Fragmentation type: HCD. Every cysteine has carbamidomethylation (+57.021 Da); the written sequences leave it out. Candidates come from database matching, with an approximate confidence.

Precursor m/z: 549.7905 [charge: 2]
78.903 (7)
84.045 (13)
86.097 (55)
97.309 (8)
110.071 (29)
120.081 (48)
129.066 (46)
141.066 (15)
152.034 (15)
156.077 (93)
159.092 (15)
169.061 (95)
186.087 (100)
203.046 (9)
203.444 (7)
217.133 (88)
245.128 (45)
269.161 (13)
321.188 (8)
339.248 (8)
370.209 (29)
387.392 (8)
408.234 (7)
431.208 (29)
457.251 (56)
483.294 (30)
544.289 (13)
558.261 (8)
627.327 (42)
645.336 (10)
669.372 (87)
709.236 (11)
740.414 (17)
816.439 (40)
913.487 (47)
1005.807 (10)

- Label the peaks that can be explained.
  84.045,imm(Q-NH3)
86.097,imm(L/I)
110.071,imm(H)
120.081,imm(F)
156.077,y1
159.092,imm(W)
169.061,b2-NH3
186.087,b2
217.133,internal PF-CO
245.128,internal PF
269.161,y2
370.209,y3
431.208,internal PFW
457.251,y7++
483.294,y4
544.289,internal PFWL
645.336,internal PFWLT
669.372,y5
816.439,y6
913.487,y7

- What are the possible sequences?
  GQPFWLTLH
Posterior probability: 99%
Runners-up: -

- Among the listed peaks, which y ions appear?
  y1, y2, y3, y4, y5, y6 and y7.

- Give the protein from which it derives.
  Protein-glutamine gamma-glutamyltransferase 2 (TGM2, P21980), residues 36 to 44.